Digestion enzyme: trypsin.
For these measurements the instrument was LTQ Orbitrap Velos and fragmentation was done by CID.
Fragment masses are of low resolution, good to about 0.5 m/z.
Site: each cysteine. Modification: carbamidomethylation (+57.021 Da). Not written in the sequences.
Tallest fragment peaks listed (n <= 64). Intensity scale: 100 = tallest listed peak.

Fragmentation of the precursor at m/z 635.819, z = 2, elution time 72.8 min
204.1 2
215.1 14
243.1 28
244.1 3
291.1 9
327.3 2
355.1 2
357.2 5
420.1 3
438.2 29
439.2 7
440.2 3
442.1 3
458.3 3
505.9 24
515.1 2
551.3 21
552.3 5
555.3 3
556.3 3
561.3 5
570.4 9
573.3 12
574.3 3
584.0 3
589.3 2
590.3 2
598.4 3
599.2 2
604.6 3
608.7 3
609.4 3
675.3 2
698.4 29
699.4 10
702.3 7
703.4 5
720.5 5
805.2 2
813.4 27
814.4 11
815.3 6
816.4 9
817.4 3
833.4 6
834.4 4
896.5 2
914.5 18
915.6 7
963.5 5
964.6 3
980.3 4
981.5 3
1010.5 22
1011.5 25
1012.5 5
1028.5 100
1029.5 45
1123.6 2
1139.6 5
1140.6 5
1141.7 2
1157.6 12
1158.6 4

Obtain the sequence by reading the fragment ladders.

Precursor m/z 635.819 at 2+ works out to 1269.623 Da neutral mass.

y series, read from the C-terminus, starting from water plus a proton (19.018):
y2 204.1: +185.1 = a gap, perhaps A + N, or G + K/Q
y3 291.1: +87.0 = S
y4 438.2: +147.1 = F
y5 551.3: +113.1 = L/I
y6 698.4: +147.1 = F
y7 813.4: +115.0 = D
y8 914.5: +101.1 = T
y9 1028.5: +114.0 = N
y10 1157.6: +129.1 = E
From the final y ion to the whole peptide (MH+): 113.0 = L/I

Reading from the N-terminal end, the b series starts at a proton (1.007):
b2 243.1: +242.1 = a gap, perhaps E + L/I, or K/Q + N
b3 357.2: +114.1 = N
b4 458.3: +101.1 = T
b5 573.3: +115.0 = D
b7 833.4: +260.1 = a gap, perhaps E + M, or F + L/I, or L/I + M(+15.99), or P + Y
b8 980.3: +146.9 = F
From the final b ion to the full peptide (MH+, water subtracted): 272.3 = residues not identified by this step

Partial sequence: LENTDFLFS{185.1}. L stands for leucine or isoleucine, which have the same mass.

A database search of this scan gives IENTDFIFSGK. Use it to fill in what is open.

- GK: calculated 185.116, observed 185.1
Calculated mass 1269.624 Da; observed 1269.623 Da.

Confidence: very strong
Fragment ions: 204.1 is y(2), 215.1 is a(2), 243.1 is b(2), 291.1 is y(3), 357.2 is b(3), 438.2 is y(4), 439.2 is y(4) iso1, 458.3 is b(4), 505.9 is y(9)-H2O 2+, 551.3 is y(5), 552.3 is y(5) iso1, 555.3 is b(5)-H2O, 570.4 is y(10)-H2O 2+, 573.3 is b(5), 574.3 is b(5) iso1, 698.4 is y(6), 699.4 is y(6) iso1, 702.3 is b(6)-H2O, 813.4 is y(7), 814.4 is y(7) iso1, 816.4 is b(7)-NH3, 817.4 is b(7)-NH3 iso1, 833.4 is b(7), 834.4 is b(7) iso1, 896.5 is y(8)-H2O, 914.5 is y(8), 915.6 is y(8) iso1, 963.5 is b(8)-NH3, 964.6 is b(8)-NH3 iso1, 980.3 is b(8), 981.5 is b(8) iso1, 1010.5 is y(9)-H2O, 1011.5 is y(9)-NH3, 1012.5 is y(9)-NH3 iso1, 1028.5 is y(9), 1029.5 is y(9) iso1, 1139.6 is y(10)-H2O, 1140.6 is y(10)-NH3, 1141.7 is y(10)-NH3 iso1, 1157.6 is y(10), 1158.6 is y(10) iso1